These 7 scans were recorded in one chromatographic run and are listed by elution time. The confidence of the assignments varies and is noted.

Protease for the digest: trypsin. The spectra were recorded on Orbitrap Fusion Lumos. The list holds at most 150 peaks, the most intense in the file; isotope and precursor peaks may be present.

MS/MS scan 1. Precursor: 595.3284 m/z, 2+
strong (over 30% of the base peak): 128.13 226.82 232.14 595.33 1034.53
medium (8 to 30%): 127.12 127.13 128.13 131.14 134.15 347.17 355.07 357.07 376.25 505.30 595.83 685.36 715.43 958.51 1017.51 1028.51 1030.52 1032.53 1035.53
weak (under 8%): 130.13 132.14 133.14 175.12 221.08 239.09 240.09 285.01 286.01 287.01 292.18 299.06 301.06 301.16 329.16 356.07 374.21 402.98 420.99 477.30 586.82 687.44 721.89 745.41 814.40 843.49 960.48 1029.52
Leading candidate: (tmtpro)-AEPIQN(deam)GR (secure, 99%)
Modified residues: a TMTpro tag on the N-terminus and deamidation on N6
Elemental formula: C44[13C]7H85N13[15N]2O17
Stretches of unproven order: P3-I4
Identified fragments: reporter ion 127.12; reporter ion 127.13; reporter ion 128.13; reporter ion 128.13; reporter ion 130.13; reporter ion 131.14; reporter ion 132.14; reporter ion 133.14; reporter ion 134.15; y1 175.12; y2 232.14; y3-H2O 329.16; y3 347.17; b1 376.25; a2 477.30; b2 505.30; prec-NH3²⁺ 586.82; prec²⁺ 595.33; prec²⁺+i 595.83; y6 685.36; a4 687.44; b4 715.43; y7 814.40; b5 843.49; b6 958.51

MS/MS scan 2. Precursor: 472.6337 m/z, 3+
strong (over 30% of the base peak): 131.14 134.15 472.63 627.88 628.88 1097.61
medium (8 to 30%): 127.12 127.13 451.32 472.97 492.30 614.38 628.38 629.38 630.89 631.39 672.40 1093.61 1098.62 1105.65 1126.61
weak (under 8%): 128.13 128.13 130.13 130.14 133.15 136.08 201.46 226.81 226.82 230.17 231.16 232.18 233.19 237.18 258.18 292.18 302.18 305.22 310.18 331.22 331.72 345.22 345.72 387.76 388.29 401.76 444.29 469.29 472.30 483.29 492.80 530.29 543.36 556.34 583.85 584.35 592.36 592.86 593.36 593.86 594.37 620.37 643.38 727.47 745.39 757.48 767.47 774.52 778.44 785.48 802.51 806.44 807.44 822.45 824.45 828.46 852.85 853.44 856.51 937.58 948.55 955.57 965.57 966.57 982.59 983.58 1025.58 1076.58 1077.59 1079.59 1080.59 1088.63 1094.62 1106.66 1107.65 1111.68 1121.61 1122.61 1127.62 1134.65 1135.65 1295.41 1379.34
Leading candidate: AAK(tmtpro)NLYK(tmtpro) (outside chance, 25%) / another sequence or form (favoured, 75%)
Identified fragments: reporter ion 127.12; reporter ion 127.13; reporter ion 128.13; reporter ion 128.13; reporter ion 130.13; reporter ion 130.14; reporter ion 131.14; reporter ion 133.15; reporter ion 134.15; Imm-Y 136.08; whole tag 305.22; b4²⁺ 345.22; b4²⁺+i 345.72; b5²⁺ 401.76; y1 451.32; prec³⁺ 472.63; prec³⁺+i 472.97; b6²⁺ 483.29; y2 614.38; b4-NH3 672.40; y3 727.47; a5 774.52; b5-NH3 785.48; b5 802.51; a6 937.58; b6-NH3 948.55; b6 965.57; b6+i 966.57

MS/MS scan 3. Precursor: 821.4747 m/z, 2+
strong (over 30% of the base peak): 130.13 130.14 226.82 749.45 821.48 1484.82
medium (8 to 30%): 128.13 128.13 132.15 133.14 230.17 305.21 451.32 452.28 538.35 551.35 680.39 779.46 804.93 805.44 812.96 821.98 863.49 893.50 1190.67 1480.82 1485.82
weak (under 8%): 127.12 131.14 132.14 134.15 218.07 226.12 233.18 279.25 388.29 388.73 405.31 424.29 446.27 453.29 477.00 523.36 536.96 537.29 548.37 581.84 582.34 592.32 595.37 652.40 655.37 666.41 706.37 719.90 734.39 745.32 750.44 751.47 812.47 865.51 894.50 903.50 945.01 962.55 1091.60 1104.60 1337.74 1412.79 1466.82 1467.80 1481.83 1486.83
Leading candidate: (tmtpro)-FVEVNPNSK(tmtpro) (secure, 99%)
Modified residues: a TMTpro tag on the N-terminus and a TMTpro tag on K9
Elemental formula: C62[13C]14H122N14[15N]4O21
Stretches of unproven order: none
Identified fragments: reporter ion 127.12; reporter ion 128.13; reporter ion 128.13; reporter ion 130.13; reporter ion 130.14; reporter ion 131.14; reporter ion 132.14; reporter ion 132.15; reporter ion 133.14; reporter ion 134.15; whole tag 305.21; a1 424.29; y1 451.32; b1 452.28; a2 523.36; y2 538.35; b2 551.35; y3 652.40; b3 680.39; y4 749.45; y4+i 750.44; a4 751.47; b4 779.46; prec-H2O²⁺ 812.47; prec-NH3²⁺ 812.96; prec²⁺ 821.48; prec²⁺+i 821.98; y5 863.49; b5 893.50; b5+i 894.50; y6 962.55; y7 1091.60; b7 1104.60; y8 1190.67

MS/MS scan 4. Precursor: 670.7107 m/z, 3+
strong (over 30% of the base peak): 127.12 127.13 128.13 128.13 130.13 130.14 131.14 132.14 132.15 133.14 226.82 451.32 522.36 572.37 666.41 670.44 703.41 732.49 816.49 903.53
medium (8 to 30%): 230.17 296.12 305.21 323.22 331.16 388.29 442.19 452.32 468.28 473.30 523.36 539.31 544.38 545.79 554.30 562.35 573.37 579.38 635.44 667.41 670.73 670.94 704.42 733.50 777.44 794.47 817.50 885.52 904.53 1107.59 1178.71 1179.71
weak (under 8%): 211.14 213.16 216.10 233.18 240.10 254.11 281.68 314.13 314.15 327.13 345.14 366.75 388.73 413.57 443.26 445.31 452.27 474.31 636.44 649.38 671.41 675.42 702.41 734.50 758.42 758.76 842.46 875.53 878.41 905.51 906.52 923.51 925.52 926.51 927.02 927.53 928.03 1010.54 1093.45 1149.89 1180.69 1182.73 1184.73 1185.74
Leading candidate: (tmtpro)-PAVMLSPSEQSQK(tmtpro) (secure, 99%)
Modified residues: a TMTpro tag on the N-terminus and a TMTpro tag on K13
Elemental formula: C75[13C]14H150N18[15N]4O27S
Stretches of unproven order: P1-A2
Identified fragments: reporter ion 127.12; reporter ion 127.13; reporter ion 128.13; reporter ion 128.13; reporter ion 130.13; reporter ion 130.14; reporter ion 131.14; reporter ion 132.14; reporter ion 132.15; reporter ion 133.14; QS internal 216.10; y2-NH3²⁺ 281.68; PSE-H2O internal 296.12; whole tag 305.21; PSE internal 314.13; SEQ-H2O internal 327.13; SEQ internal 345.14; y4-H2O²⁺ 388.73; PSEQ internal 442.19; a2 445.31; y1 451.32; y1+i 452.32; b2 473.30; b2+i 474.31; a3 544.38; y7-NH3²⁺ 545.79; y7²⁺ 554.30; y2-NH3 562.35; b3 572.37; b3+i 573.37; y2 579.38; y3-NH3 649.38; y3 666.41; y3+i 667.41; b4 703.41; b4+i 704.42; y4-NH3 777.44; y4 794.47; b5 816.49; b5+i 817.50; a6 875.53; b6-H2O 885.52; b6 903.53; b6+i 904.53; y5 923.51; y6 1010.54; y7 1107.59

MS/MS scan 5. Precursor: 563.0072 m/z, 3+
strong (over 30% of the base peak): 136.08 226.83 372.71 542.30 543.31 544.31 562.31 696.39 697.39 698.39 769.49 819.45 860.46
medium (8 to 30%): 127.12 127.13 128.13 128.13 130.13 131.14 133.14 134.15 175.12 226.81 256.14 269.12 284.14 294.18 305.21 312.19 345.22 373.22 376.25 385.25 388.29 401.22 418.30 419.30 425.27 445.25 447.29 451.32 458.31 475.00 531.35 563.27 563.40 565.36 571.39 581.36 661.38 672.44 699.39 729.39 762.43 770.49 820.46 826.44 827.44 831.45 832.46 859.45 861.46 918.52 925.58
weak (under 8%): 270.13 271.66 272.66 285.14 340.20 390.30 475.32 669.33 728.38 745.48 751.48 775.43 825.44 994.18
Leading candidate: (tmtpro)-AADVTGVPTLLVAR (secure, 99%)
Modified residues: a TMTpro tag on the N-terminus
Elemental formula: C69[13C]7H132N18[15N]2O22
Stretches of unproven order: D3-V4, V12-A13
Identified fragments: reporter ion 127.12; reporter ion 127.13; reporter ion 128.13; reporter ion 128.13; reporter ion 130.13; reporter ion 131.14; reporter ion 133.14; reporter ion 134.15; y1 175.12; PTL-H2O internal 294.18; whole tag 305.21; PTL internal 312.19; y3 345.22; b1 376.25; y7²⁺ 385.25; PTLL internal 425.27; b2 447.29; y4 458.31; y5 571.39; b4 661.38; y6 672.44; y7-H2O 751.48; b5 762.43; y7 769.49; y7+i 770.49; b6 819.45; b6+i 820.46; b7 918.52; y9 925.58

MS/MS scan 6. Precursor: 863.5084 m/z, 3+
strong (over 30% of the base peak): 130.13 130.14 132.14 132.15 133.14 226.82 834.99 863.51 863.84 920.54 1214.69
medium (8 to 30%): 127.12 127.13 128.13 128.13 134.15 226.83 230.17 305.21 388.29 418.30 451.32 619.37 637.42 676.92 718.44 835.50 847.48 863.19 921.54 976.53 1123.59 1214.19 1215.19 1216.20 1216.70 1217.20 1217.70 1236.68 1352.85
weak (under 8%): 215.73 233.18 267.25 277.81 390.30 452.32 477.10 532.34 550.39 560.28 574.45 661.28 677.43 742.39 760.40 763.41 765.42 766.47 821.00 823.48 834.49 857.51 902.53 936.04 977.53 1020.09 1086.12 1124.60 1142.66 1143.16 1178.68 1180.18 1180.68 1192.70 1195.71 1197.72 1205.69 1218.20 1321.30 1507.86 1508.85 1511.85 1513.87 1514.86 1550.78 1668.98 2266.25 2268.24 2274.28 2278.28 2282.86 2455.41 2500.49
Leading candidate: (tmtpro)-INSVEEFIK(tmtpro)PGQ(deam)SVK(tmtpro) (secure, 99%)
Modified residues: a TMTpro tag on the N-terminus, a TMTpro tag on K9, deamidation on Q12 and a TMTpro tag on K15
Elemental formula: C99[13C]21H197N21[15N]6O34
Stretches of unproven order: none
Identified fragments: reporter ion 127.12; reporter ion 127.13; reporter ion 128.13; reporter ion 128.13; reporter ion 130.13; reporter ion 130.14; reporter ion 132.14; reporter ion 132.15; reporter ion 133.14; reporter ion 134.15; whole tag 305.21; a1 390.30; b1 418.30; y1 451.32; y1+i 452.32; b2 532.34; y2 550.39; b3 619.37; y3 637.42; y7²⁺ 676.92; y7²⁺+i 677.43; b4 718.44; y4 766.47; y5 823.48; b9²⁺ 834.99; b9²⁺+i 835.50; b5 847.48; prec-H2O³⁺ 857.51; prec³⁺ 863.51; prec³⁺+i 863.84; y6-H2O 902.53; y6 920.54; y6+i 921.54; y11²⁺ 936.04; b6 976.53; b6+i 977.53; b13²⁺ 1020.09; y14²⁺ 1086.12; b7 1123.59; b7+i 1124.60; b8 1236.68; y7 1352.85; b9 1668.98

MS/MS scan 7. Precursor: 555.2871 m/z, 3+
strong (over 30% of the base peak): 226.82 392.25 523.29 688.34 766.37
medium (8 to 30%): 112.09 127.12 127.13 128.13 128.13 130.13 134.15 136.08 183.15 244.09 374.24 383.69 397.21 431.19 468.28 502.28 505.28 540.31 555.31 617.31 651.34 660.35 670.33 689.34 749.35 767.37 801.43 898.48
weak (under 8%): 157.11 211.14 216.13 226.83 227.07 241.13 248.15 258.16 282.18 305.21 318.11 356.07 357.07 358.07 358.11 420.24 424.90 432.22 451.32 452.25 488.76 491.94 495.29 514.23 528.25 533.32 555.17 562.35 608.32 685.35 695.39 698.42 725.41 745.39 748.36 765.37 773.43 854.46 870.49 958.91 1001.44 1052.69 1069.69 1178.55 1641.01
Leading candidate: (tmtpro)-SMQDPIADMLT(-h2o)R (favoured, 65%) / another sequence or form (outside chance, 35%)
Identified fragments: Imm-R-NH3 112.09; reporter ion 127.12; reporter ion 127.13; reporter ion 128.13; reporter ion 128.13; reporter ion 130.13; reporter ion 134.15; y1-H2O 157.11; PI-CO internal 183.15; PI internal 211.14; y2-NH3 241.13; QD internal 244.09; y2 258.16; PIA internal 282.18; whole tag 305.21; ADM internal 318.11; b1 392.25; DPIA internal 397.21; IADM internal 431.19; a2 495.29; y4 502.28; b2-H2O 505.28; b2 523.29; PIADM internal 528.25; y5 617.31; b3 651.34; y6-H2O 670.33; y6 688.34; y6+i 689.34; b4-H2O 748.36; b4-NH3 749.35; b4 766.37; b4+i 767.37; y7 801.43; y8 898.48